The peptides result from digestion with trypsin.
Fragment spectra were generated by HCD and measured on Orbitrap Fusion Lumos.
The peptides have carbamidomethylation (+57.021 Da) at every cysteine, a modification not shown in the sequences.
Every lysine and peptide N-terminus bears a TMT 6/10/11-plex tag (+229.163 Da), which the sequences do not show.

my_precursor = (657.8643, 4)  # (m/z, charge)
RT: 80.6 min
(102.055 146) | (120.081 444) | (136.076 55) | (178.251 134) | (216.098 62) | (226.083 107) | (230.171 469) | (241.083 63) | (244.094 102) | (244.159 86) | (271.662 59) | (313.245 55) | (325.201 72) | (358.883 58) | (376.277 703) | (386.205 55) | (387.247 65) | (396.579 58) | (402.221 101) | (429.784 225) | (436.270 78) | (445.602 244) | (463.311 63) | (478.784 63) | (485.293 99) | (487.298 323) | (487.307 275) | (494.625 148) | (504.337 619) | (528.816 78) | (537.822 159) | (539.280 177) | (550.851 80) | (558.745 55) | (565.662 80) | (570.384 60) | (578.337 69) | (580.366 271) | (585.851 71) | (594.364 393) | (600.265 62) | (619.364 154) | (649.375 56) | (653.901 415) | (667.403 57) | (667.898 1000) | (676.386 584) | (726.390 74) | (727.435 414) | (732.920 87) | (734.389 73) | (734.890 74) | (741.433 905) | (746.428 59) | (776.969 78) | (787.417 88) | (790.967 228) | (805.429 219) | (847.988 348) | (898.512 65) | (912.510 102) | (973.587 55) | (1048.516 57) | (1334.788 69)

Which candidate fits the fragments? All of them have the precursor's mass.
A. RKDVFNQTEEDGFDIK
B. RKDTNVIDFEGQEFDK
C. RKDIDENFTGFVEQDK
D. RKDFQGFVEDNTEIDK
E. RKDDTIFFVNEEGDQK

Candidate E: RKDDTIFFVNEEGDQK.

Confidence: near certain
Marked peaks:
mz,ion
667.898,b7^2+
741.433,b8^2+
376.277,y1
504.337,y2
676.386,y4
230.171,cleaved tag
120.081,F immonium
594.364,b6^2+
847.988,b10^2+
487.298,b4^2+
487.307,y2-NH3
445.602,b7^3+
790.967,b9^2+
429.784,b3^2+
805.429,y5
537.822,b5^2+
619.364,y3
494.625,b8^3+
102.055,E immonium
226.083,int NE-H2O
244.094,int NE
912.510,b11^2+
787.417,y5-H2O
732.920,b8-NH3^2+
244.159,y2-NH3^2+
565.662,b10^3+
528.816,b5-H2O^2+
325.201,b4^3+
585.851,b6-NH3^2+
1334.788,b7
478.784,b4-NH3^2+
216.098,int NE-CO
358.883,b5^3+
396.579,b6^3+
1048.516,y7
973.587,b4